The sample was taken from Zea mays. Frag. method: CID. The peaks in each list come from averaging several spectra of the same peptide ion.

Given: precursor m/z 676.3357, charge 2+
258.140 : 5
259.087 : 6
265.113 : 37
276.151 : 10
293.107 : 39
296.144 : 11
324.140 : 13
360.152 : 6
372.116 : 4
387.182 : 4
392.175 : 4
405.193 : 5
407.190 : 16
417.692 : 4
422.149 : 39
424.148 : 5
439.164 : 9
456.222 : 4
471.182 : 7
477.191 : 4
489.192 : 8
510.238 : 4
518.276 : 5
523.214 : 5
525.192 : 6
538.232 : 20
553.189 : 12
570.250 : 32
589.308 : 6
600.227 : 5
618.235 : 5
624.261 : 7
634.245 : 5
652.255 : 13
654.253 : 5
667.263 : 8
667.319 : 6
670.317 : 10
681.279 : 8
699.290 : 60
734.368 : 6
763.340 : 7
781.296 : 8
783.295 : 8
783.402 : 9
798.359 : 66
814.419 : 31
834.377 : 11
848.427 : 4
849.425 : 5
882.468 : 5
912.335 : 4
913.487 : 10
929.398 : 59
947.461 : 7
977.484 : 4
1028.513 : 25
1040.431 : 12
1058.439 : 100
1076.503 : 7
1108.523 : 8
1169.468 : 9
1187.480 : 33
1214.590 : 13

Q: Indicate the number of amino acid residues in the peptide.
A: It has 11 residues.

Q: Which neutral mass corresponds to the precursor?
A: Computed: 1350.657 Da. Method: (m/z − 1.00728) × 2.

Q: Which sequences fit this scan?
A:
1. HWDVPQALEEK (firm, 99%)

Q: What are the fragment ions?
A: y2-H2O (258.140) | y2 (276.151) | a2 (296.144) | b2 (324.140) | y3-H2O (387.182) | y3 (405.193) | b7^2 (417.692) | b3 (439.164) | a4 (510.238) | y4 (518.276) | b4 (538.232) | y5 (589.308) | prec-H2O^2 (667.319) | b6 (763.340) | y7 (814.419) | b7 (834.377) | y8 (913.487) | b8 (947.461) | y9 (1028.513) | b9 (1076.503) | y10 (1214.590)

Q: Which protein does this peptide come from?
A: 4-hydroxy-7-methoxy-3-oxo-3,4-dihydro-2H-1,4-benzoxazin-2-yl glucoside beta-D-glucosidase 1, chloroplastic (GLU1, P49235), residues 196 to 206; it is shared, with other genes numbering 1.

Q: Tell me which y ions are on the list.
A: y2, y3, y4, y5, y7, y8, y9 and y10.

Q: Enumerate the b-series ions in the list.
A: b2, b3, b4, b6, b7, b8 and b9.